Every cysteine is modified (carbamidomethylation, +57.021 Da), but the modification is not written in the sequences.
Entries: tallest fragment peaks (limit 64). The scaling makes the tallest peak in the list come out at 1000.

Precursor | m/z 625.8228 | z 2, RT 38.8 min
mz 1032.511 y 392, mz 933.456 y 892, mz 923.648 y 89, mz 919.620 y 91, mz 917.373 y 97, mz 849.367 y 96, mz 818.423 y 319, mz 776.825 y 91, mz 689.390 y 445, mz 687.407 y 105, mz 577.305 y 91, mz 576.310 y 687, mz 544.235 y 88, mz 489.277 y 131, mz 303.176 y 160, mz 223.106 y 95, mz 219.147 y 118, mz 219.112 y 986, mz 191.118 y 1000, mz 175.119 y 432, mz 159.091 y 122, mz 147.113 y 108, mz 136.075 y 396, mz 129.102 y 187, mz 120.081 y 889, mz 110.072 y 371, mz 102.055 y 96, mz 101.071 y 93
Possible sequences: {"AFVDELSSVQR": 0.99}
Monoisotopic mass: 1249.6303 Da; Precursor mass error: +0.6 ppm; Explained intensity: 72%; Bond coverage: 8 of 10; Protein: LETM1 family protein (TGGT1_288400, S7UPG6); Protein's organism: Toxoplasma gondii; Neutral mass: 1249.631 Da
Matched peaks: 175.119 is y1+; 303.176 is y2+; 489.277 is y4+; 576.310 is y5+; 689.390 is y6+; 818.423 is y7+; 933.456 is y8+; 219.112 is b2+; 544.235 is b5-H2O+; 191.118 is a2+; 101.071 is imm Q; 102.055 is imm E; 120.081 is imm F

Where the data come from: The sample was prepared from Toxoplasma gondii GT1. Toxoplasma gondii tachyzoites with the rhoptry kinase RON13 knocked down were compared with parental parasites. RON4 was immunoprecipitated and analysed by mass spectrometry to study the RON complex. The study aims to show how RON13 affects phosphorylation and invasion. Digest: trypsin. The experiment used Q Exactive Plus as its mass spectrometer.